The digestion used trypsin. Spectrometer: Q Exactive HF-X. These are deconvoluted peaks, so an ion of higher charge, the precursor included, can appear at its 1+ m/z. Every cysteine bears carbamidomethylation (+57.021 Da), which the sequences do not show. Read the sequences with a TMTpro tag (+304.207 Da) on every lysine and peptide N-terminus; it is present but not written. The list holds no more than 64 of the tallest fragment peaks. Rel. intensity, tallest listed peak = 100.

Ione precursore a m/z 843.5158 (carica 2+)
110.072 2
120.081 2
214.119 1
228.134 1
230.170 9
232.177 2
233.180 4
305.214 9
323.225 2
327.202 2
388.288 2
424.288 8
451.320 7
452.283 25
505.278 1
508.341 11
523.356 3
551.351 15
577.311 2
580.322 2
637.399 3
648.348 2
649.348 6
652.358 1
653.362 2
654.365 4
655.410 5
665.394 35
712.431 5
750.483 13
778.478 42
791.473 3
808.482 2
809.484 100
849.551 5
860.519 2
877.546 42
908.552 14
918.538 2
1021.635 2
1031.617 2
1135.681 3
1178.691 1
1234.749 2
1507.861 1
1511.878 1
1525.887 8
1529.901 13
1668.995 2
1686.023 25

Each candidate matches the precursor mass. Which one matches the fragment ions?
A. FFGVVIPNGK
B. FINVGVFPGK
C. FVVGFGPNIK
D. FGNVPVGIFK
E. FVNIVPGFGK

FVNIVPGFGK (E). Match counts for b and y ions: 5 for A, 7 for B, 5 for C, 4 for D and 16 for E.

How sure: firm, 99%
Fragment matches:
- 809.484: y(5)
- 877.546: b(5)
- 778.478: b(4)
- 665.394: b(3)
- 452.283: b(1)
- 1686.023: prec
- 551.351: b(2)
- 908.552: y(6)
- 750.483: a(4)
- 508.341: y(2)
- 305.214: whole tag
- 424.288: a(1)
- 451.320: y(1)
- 712.431: y(4)
- 655.410: y(3)
- 849.551: a(5)
- 1135.681: y(8)
- 523.356: a(2)
- 637.399: a(3)
- 1021.635: y(7)
- 1234.749: y(9)
- 860.519: b(5)-NH3
- 1031.617: b(7)
- 327.202: internal VNI
- 120.081: Imm-F
- 1178.691: b(8)
- 214.119: internal VN
- 228.134: internal NI